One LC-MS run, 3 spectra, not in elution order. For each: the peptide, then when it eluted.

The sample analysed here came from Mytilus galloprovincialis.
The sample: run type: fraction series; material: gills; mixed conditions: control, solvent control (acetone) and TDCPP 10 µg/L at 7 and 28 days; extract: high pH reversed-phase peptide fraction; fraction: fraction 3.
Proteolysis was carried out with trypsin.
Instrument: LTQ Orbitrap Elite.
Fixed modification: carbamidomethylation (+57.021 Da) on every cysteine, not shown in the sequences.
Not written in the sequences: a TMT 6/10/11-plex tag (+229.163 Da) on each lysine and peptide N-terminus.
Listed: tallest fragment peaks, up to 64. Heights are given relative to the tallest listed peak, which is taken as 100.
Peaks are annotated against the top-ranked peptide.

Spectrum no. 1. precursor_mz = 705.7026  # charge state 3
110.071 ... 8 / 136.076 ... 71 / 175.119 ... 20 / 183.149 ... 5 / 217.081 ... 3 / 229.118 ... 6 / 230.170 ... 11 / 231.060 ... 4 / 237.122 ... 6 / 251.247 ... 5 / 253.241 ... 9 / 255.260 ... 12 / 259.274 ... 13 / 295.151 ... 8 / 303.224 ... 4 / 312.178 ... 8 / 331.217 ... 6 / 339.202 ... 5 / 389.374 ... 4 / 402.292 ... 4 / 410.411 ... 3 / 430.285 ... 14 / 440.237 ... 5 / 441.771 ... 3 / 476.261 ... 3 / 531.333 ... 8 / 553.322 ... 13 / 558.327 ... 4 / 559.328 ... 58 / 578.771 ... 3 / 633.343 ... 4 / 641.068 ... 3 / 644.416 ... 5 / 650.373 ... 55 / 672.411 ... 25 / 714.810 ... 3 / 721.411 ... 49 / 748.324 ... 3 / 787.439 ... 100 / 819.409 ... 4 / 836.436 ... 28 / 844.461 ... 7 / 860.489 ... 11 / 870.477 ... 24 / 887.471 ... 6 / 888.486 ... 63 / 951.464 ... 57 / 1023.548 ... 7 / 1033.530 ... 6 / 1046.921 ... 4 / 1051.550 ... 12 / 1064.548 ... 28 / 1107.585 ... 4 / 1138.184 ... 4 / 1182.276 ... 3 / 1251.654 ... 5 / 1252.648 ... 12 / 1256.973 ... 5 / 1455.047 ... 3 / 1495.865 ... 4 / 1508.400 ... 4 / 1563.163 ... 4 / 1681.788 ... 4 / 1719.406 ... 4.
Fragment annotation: 175.119 = y1 +R, 312.178 = y2 +H, 440.237 = y3 +Q, 553.322 = y4 +I, 650.373 = y5 +P, 721.411 = y6 +A, 836.436 = y7 +D, 951.464 = y8 +D, 1064.548 = y9 +L, 331.217 = b1 +T, 430.285 = b2 +V, 559.328 = b3 +E, 672.411 = b4 +L, 787.439 = b5 +D, 888.486 = b6 +T, 1051.550 = b7 +Y, 295.151 = y2-NH3, 633.343 = y5-NH3, 819.409 = y7-NH3, 870.477 = b6-H2O, 1033.530 = b7-H2O, 303.224 = a1, 402.292 = a2, 531.333 = a3, 644.416 = a4, 860.489 = a6, 217.081 = DT internal, 229.118 = VE internal, 231.060 = DD internal, 339.202 = PIQ internal, 476.261 = PIQH internal, 110.071 = H immonium, 136.076 = Y immonium, 230.170 = cleaved tag
Peptide: TVELDTYLDDAPIQHR
P(correct): 0.99
RT (min): 139.2

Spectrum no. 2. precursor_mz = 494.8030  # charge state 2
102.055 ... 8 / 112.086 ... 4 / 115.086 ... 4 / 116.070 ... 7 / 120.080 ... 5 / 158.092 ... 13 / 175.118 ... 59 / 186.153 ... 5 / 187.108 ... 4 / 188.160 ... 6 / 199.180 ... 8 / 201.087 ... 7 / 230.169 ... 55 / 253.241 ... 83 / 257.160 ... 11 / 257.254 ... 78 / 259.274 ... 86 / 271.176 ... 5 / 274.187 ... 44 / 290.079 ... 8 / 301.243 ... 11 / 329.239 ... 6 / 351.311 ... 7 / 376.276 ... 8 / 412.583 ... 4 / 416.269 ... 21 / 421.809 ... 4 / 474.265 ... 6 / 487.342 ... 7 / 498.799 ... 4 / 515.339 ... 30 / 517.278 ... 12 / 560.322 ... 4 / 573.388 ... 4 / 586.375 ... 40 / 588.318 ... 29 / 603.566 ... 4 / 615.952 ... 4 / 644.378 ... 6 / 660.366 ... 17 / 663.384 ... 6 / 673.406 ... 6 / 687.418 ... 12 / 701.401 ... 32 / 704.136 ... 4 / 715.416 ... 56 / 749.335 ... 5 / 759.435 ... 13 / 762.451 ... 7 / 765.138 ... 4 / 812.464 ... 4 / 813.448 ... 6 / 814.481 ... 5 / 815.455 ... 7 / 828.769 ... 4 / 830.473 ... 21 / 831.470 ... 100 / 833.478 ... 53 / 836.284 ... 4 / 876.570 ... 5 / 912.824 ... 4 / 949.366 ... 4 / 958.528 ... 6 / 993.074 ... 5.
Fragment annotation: 175.118 = y1 +R, 274.187 = y2 +V, 474.265 = y4 +AE, 660.366 = y6 +SV, 329.239 = b1 +V, 416.269 = b2 +S, 515.339 = b3 +V, 586.375 = b4 +A, 715.416 = b5 +E, 814.481 = b6 +V, 158.092 = y1-NH3, 257.160 = y2-NH3, 301.243 = a1, 487.342 = a3, 687.418 = a5, 102.055 = E immonium, 112.086 = R-NH3 immonium, 230.169 = cleaved tag
Peptide: VSVAEVR
P(correct): 0.95
RT (min): 67.3

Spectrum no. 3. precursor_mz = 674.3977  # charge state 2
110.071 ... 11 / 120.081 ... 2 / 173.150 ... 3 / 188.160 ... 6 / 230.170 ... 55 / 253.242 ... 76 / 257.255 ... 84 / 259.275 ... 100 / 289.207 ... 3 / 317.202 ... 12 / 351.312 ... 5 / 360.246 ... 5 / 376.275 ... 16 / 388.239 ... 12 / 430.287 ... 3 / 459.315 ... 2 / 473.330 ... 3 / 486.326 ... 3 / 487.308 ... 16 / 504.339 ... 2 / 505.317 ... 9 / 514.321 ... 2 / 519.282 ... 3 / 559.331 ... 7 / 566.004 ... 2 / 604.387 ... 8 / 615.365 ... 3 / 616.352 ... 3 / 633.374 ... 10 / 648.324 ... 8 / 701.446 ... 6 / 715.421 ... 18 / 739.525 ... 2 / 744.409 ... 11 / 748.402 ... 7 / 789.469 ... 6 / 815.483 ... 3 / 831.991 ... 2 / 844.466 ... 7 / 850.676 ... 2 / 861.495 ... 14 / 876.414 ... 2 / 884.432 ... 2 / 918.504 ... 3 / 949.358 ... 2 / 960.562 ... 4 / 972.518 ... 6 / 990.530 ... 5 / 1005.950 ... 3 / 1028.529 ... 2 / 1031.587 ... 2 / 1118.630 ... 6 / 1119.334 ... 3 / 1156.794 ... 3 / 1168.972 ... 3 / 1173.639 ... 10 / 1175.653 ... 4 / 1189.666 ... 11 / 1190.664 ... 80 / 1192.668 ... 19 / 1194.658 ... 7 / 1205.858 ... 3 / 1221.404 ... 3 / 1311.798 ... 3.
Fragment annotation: 376.275 = y1 +K, 505.317 = y2 +E, 604.387 = y3 +V, 789.469 = y5 +GQ, 918.504 = y6 +E, 1031.587 = y7 +L, 317.202 = b1 +S, 430.287 = b2 +L, 559.331 = b3 +E, 616.352 = b4 +G, 744.409 = b5 +Q, 972.518 = b7 +VE, 487.308 = y2-H2O, 715.421 = y4-NH3, 289.207 = a1, 230.170 = cleaved tag
Peptide: SLEGQVEK
P(correct): 0.99
RT (min): 78.5